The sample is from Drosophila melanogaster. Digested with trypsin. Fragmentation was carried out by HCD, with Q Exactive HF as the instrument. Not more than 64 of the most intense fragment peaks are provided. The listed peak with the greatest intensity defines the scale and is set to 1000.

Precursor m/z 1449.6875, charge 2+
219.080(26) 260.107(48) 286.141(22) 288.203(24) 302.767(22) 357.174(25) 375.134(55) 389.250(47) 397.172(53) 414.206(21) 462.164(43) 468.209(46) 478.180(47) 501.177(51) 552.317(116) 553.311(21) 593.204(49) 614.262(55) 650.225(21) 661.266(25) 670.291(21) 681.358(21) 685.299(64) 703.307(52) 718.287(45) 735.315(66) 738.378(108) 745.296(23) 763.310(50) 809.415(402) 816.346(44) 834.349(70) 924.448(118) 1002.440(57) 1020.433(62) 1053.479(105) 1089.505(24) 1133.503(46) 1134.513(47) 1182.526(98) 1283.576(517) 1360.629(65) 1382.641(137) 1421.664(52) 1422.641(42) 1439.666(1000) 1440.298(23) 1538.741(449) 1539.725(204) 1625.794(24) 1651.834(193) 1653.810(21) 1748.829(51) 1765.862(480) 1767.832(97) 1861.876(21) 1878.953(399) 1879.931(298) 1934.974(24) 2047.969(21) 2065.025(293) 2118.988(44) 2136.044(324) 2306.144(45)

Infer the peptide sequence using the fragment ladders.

Charge 2+ and m/z 1449.6875 put the neutral mass of the precursor at 2897.360 Da.

The y-ion series, read from the C-terminus, with a start of 19.018 (water plus a proton):
y2 288.203: +269.185 = a gap that may be L/I + R (this step gives no order)
y3 389.250: +101.047 = T
y4 552.317: +163.067 = Y
y5 681.358: +129.041 = E
y6 738.378: +57.020 = G
y7 809.415: +71.037 = A
y8 924.448: +115.033 = D
y9 1053.479: +129.031 = E
y10 1182.526: +129.047 = E
y11 1283.576: +101.050 = T
y12 1382.641: +99.065 = V
y13 1439.666: +57.025 = G
y14 1538.741: +99.075 = V
y15 1651.834: +113.093 = L/I
y16 1765.862: +114.028 = N
y17 1878.953: +113.091 = L/I
y18 2065.025: +186.072 = W
y19 2136.044: +71.019 = A
y21 2306.144: +170.100 = a gap that may be A + V, or G + L/I (this step gives no order)
The whole peptide (MH+) lies 592.22 above the last y ion, matching an open gap

Stepping through the b ions from the N-terminus, beginning from a proton (1.007):
b2 219.080: +218.073 = a gap that may be A + M(+15.99), or M + S (this step gives no order)
b4 478.180: +259.100 = a gap that may be C(+57.02) + V, or M + Q (this step gives no order)
b5 593.204: +115.024 = D
b6 650.225: +57.021 = G
b7 763.310: +113.085 = L/I
b8 834.349: +71.039 = A
b9 1020.433: +186.084 = W
b10 1133.503: +113.070 = L/I
b12 1360.629: +227.126 = a gap that may be A + R, or L/I + N, or Q + V (this step gives no order)

These steps get as far as [gap 218.073][gap 259.100]DGLAWLNLVGVTEEDAGEYT[gap 269.185], leaving the gaps open. Any L could be I.

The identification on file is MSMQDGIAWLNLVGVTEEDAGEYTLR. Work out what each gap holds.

218.073 = MS (calculated 218.073)
259.100 = MQ (calculated 259.099)
269.185 = LR (calculated 269.185)
Total: 2897.358 Da calculated, 2897.360 Da from the precursor.

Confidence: 99%
What each peak is: b2 at 219.080, internal MQ at 260.107, internal DGI at 286.141, y2 at 288.203, internal DGIA at 357.174, internal MQD at 375.134, y3 at 389.250, internal SMQD at 462.164, b4 at 478.180, y4 at 552.317, b5 at 593.204, b6 at 650.225, y5 at 681.358, a7 at 735.315, y6 at 738.378, b7-18 at 745.296, b7 at 763.310, y7 at 809.415, b8-18 at 816.346, b8 at 834.349, y8 at 924.448, b9 at 1020.433, y9 at 1053.479, b10 at 1133.503, b10 isotope at 1134.513, y10 at 1182.526, y11 at 1283.576, b12 at 1360.629, y12 at 1382.641, y13-18 at 1421.664, y13-17 at 1422.641, y13 at 1439.666, y14 at 1538.741, y15 at 1651.834, y16-17 at 1748.829, y16 at 1765.862, y17 at 1878.953, y18-17 at 2047.969, y18 at 2065.025, y19 at 2136.044, y21 at 2306.144